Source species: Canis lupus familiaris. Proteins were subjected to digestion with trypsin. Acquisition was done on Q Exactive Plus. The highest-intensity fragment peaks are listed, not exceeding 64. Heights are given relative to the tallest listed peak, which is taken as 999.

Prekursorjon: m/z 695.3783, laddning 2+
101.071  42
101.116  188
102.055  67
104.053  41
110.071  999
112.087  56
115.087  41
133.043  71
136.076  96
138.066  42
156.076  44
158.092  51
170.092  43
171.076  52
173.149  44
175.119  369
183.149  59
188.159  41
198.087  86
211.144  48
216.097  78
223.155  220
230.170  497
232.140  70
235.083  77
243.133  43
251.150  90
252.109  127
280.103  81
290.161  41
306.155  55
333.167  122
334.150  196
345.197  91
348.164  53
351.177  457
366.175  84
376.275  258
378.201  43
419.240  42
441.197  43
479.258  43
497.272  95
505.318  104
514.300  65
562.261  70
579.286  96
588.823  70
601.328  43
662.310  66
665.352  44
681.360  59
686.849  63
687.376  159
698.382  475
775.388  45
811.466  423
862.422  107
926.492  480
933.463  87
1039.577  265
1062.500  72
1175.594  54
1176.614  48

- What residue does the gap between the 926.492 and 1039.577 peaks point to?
  gap=113.085; residue=leucine or isoleucine (L/I); residue mass=113.084

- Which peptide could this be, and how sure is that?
  VNHIDLPSPIER
ID confidence: almost certain

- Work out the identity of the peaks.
  y1 = 175.119, y4 = 514.300, y5 = 601.328, y6 = 698.382, y7 = 811.466, y8 = 926.492, y9 = 1039.577, y10++ = 588.823, b3 = 351.177, b5 = 579.286, y1-NH3 = 158.092, y4-NH3 = 497.272, y6-NH3 = 681.360, b3-H2O = 333.167, b3-NH3 = 334.150, b5-NH3 = 562.261, LP-CO internal = 183.149, LP internal = 211.144, HI-CO internal = 223.155, IE internal = 243.133, HI internal = 251.150, NH internal = 252.109, HID internal = 366.175, HIDL internal = 479.258, imm. E = 102.055, imm. H = 110.071, imm. R-NH3 = 112.087